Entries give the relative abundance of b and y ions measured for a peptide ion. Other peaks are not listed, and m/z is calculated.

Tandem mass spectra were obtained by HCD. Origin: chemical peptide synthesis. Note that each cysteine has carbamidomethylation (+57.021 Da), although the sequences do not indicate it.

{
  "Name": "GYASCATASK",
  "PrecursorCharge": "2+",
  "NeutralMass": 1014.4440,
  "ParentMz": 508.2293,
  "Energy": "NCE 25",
  "mz_array": [795.367,724.329,637.297,398.187,292.129,221.092,147.113],
  "intensity_array": [1.00,0.57,0.26,0.18,0.21,0.66,0.06],
  "ion": ["y8","y7","y6","y8++","b3","b2","y1"]
}

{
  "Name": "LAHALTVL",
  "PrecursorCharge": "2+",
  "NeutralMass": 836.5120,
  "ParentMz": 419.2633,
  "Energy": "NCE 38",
  "mz_array": [706.425,607.356,506.309,393.224,322.187,304.182,231.170,185.128,132.102],
  "intensity_array": [0.01,0.10,0.22,0.70,1.00,0.22,0.07,0.03,0.85],
  "ion": ["b7","b6","b5","b4","b3","b6++","y2","b2","y1"]
}

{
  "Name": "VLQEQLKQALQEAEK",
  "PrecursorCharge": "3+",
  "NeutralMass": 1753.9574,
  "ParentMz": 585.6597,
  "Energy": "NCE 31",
  "mz_array": [1414.754,1285.711,1157.652,1151.678,1044.568,1038.594,967.557,916.473,839.499,828.452,788.415,771.910,740.412,717.378,711.404,707.880,643.359,604.294,598.320,579.330,576.343,522.788,519.801,484.282,476.235,470.261,458.740,394.711,359.193,347.193,341.218,302.650,276.155,213.160,147.113],
  "intensity_array": [0.01,0.02,0.05,0.01,0.10,0.02,0.01,0.17,0.01,0.61,0.19,1.00,0.01,0.14,0.03,0.36,0.10,0.16,0.02,0.06,0.01,0.08,0.01,0.02,0.11,0.04,0.01,0.01,0.01,0.11,0.06,0.01,0.07,0.30,0.10],
  "ion": ["y12","y11","y10","b10","y9","b9","b8","y8","b7","y14++","y7","y13++","b13++","y6","b6","y12++","y11++","y5","b5","y10++","b10++","y9++","b9++","b8++","y4","b4","y8++","y7++","y6++","y3","b3","y5++","y2","b2","y1"]
}

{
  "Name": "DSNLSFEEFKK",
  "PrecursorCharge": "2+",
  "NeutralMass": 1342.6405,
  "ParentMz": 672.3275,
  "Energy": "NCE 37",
  "mz_array": [1141.589,1027.546,914.462,827.430,680.361,571.298,551.319,517.225,514.277,457.735,430.193,422.276,414.219,317.109,275.208,203.066,147.113],
  "intensity_array": [0.06,0.23,1.00,0.42,0.28,0.01,0.34,0.04,0.02,0.06,0.14,0.64,0.03,0.76,0.73,0.56,0.35],
  "ion": ["y9","y8","y7","y6","y5","y9++","y4","b5","y8++","y7++","b4","y3","y6++","b3","y2","b2","y1"]
}

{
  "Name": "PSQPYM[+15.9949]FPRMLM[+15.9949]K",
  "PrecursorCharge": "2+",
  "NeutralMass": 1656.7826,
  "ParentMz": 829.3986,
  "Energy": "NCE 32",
  "mz_array": [1345.646,1085.530,938.495,791.427,673.327,313.151,294.148,185.092],
  "intensity_array": [1.00,0.18,0.26,0.59,0.48,0.54,0.22,0.23],
  "ion": ["y10","y8","y7","y6","y10++","b3","y2","b2"]
}

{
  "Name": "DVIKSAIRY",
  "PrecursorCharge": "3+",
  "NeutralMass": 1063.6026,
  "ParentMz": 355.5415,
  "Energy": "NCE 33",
  "mz_array": [737.430,609.336,522.303,451.266,369.219,338.182,182.081],
  "intensity_array": [0.25,1.00,0.12,0.21,0.09,0.08,0.18],
  "ion": ["y6","y5","y4","y3","y6++","y2","y1"]
}

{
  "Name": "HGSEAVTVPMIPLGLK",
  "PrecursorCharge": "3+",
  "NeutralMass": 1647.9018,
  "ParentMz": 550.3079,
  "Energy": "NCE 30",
  "mz_array": [1068.649,967.601,868.532,781.384,771.480,682.315,640.439,581.268,527.355,484.304,482.199,434.770,430.302,411.162,341.661,317.218,282.120,260.197,195.088,147.113],
  "intensity_array": [0.01,0.02,1.00,0.14,0.16,0.40,0.24,0.30,0.69,0.01,0.31,0.63,0.01,0.05,0.11,0.06,0.01,0.01,0.05,0.05],
  "ion": ["y10","y9","y8","b8","y7","b7","y6","b6","y5","y9++","b5","y8++","y4","b4","b7++","y3","b3","y2","b2","y1"]
}

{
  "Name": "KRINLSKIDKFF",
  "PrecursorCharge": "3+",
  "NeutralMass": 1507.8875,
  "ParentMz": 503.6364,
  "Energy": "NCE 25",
  "mz_array": [797.456,712.446,672.411,669.361,598.877,556.277,477.316,442.747,420.774,399.231,356.727,313.155,166.086],
  "intensity_array": [0.21,0.17,0.63,0.33,0.50,0.11,0.15,0.08,0.45,0.07,0.08,0.30,1.00],
  "ion": ["y6","b6","b11++","y5","b10++","y4","b8++","y7++","b7++","y6++","b6++","y2","y1"]
}

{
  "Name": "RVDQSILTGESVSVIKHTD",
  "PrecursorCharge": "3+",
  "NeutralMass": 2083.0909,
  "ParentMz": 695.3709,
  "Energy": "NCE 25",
  "mz_array": [1372.707,1285.675,1272.643,1186.606,1171.595,1114.574,1099.574,985.531,970.532,925.510,913.510,898.499,857.455,812.462,799.431,793.425,792.933,712.399,699.378,693.367,686.857,643.341,636.825,613.330,593.807,586.301,586.294,557.791,550.291,500.246,499.262,493.269,485.769,457.259,449.753,406.735,400.219,372.151,371.204,356.703,350.193,293.651,256.177,235.092,134.045],
  "intensity_array": [0.03,0.07,0.15,0.15,0.16,0.07,0.21,0.31,0.14,0.07,0.26,0.22,0.08,0.70,1.00,0.04,0.03,0.34,0.92,0.14,0.20,0.05,0.36,0.48,0.26,0.45,0.45,0.09,0.26,0.36,0.06,0.32,0.05,0.42,0.21,0.19,0.34,0.32,0.12,0.05,0.14,0.03,0.02,0.35,0.08],
  "ion": ["b13","b12","y12","b11","y11","y10","b10","y9","b9","b17++","b8","y8","y16++","b7","y7","y15++","b15++","y6","b6","y13++","b13++","b12++","y12++","y5","b11++","y11++","b5","y10++","b10++","y4","b4","y9++","b9++","b8++","y8++","b7++","y7++","y3","b3","y6++","b6++","b5++","b2","y2","y1"]
}

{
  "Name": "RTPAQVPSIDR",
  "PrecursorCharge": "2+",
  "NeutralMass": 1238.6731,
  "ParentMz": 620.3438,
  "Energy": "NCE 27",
  "mz_array": [1083.579,1065.569,982.532,950.542,885.479,837.458,814.442,686.383,653.373,587.315,554.305,542.293,491.769,426.246,258.156,175.119],
  "intensity_array": [0.22,0.75,0.21,0.06,0.02,0.04,0.02,0.04,0.30,0.15,0.07,0.03,0.09,0.02,0.13,1.00],
  "ion": ["y10","b10","y9","b9","y8","b8","y7","y6","b6","y5","b5","y10++","y9++","b4","b2","y1"]
}

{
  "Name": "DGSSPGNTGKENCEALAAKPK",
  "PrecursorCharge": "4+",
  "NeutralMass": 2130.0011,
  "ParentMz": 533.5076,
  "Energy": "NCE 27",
  "mz_array": [892.952,844.425,827.499,815.914,758.893,752.802,717.284,708.369,698.456,653.658,627.419,624.648,595.637,563.286,551.290,514.335,443.298,372.261,349.732,347.120,314.213,260.088,257.671,244.166,173.056,147.113],
  "intensity_array": [0.04,0.04,0.02,0.03,0.03,0.02,0.02,0.03,0.08,0.09,0.14,0.35,1.00,0.07,0.01,0.26,0.09,0.02,0.01,0.03,0.05,0.09,0.02,0.14,0.14,0.01],
  "ion": ["y17++","y16++","y8","y15++","y14++","b15++","b14++","y13++","y7","y19+++","y6","y18+++","y17+++","y16+++","y10++","y5","y4","y3","y7++","b4","y6++","b3","y5++","y2","b2","y1"]
}

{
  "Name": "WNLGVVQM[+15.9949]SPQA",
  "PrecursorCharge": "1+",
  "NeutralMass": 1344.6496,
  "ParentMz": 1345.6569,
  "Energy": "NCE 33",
  "mz_array": [1045.535,1031.498,944.466,932.451,797.430,776.361,677.292,669.372,570.303,549.234,471.235,414.214,402.198,315.166,301.130,218.114],
  "intensity_array": [0.06,0.10,0.11,0.05,0.06,0.11,0.20,0.12,0.25,0.12,0.13,0.07,0.33,1.00,0.21,0.07],
  "ion": ["y10","b9","b8","y9","b7","y7","y6","b6","b5","y5","b4","b3","y4","y3","b2","y2"]
}